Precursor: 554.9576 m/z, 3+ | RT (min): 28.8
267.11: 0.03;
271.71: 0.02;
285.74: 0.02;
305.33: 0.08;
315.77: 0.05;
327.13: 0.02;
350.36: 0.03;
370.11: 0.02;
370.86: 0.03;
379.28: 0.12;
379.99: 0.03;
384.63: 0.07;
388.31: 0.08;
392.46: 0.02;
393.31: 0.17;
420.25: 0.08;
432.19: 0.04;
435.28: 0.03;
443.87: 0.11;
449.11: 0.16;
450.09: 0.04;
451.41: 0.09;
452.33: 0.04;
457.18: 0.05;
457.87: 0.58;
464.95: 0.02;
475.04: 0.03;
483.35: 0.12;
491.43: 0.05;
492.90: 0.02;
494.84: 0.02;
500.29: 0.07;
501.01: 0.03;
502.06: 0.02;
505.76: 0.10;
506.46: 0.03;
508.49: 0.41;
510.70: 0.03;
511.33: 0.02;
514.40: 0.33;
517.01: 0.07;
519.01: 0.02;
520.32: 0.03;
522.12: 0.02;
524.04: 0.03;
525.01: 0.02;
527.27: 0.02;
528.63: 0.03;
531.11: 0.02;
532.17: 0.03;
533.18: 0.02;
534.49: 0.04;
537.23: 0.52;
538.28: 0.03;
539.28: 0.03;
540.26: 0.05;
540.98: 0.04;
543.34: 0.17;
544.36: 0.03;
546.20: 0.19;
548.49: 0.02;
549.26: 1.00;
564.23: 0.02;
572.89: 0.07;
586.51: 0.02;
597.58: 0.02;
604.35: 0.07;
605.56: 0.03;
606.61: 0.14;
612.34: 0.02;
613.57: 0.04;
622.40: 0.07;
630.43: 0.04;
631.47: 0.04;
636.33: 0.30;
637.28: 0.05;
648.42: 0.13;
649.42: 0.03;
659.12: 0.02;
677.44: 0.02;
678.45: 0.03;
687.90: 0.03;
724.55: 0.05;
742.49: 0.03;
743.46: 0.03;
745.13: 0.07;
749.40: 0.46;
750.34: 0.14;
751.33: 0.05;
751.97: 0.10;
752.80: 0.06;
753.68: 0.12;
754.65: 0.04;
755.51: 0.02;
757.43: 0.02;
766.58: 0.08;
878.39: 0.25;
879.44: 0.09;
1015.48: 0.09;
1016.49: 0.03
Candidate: NTK(tmtpro)HEISEMNR
Reliability: 0.99
Modifications: a TMTpro tag on K3
Chemical formula: C62[13C]7H116N20[15N]2O23S
Mass error: +1.8 ppm
Explained intensity: 52%
Bonds covered: 8 of 10
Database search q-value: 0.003
Protein's organism: Homo sapiens
Precursor neutral mass: 1661.851 Da
Order not shown by the fragments: N1-T2, N10-R11
Explained peaks: 549.26 (y4); 457.87 (b5++); 749.40 (y6); 508.49 (y8++); 514.40 (b6++); 636.33 (y5); 878.39 (y7); 393.31 (b4++); 750.34 (y6 13C); 648.42 (b3); 483.35 (y9+++); 505.76 (b6-NH3++ or b6-H2O++); 879.44 (y7 13C); 1015.48 (y8); 420.25 (y3); 622.40 (b8++); 637.28 (y5 13C); 630.43 (b3-H2O); 1016.49 (y8 13C); 687.90 (b9++); 649.42 (b3 13C)

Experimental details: The sample was sourced from Drosophila melanogaster. The study maps proteins in proximity to the receptor tyrosine kinase Alk in the Drosophila larval brain by in vivo proximity labelling with BirA*, TurboID and miniTurbo fused to endogenous Alk via CRISPR/Cas9 knock-in. Biotinylated proteins were enriched on streptavidin and quantified by multiplexed TMTpro LC-MS/MS against control brains. The sample: material: larval brain; extract: streptavidin pull-down of biotinylated proteins. Enzyme used for proteolysis: trypsin. Instrument: Orbitrap Fusion Lumos (fragmentation by CID). Fragments were measured at unit resolution, so match them within 0.5 m/z.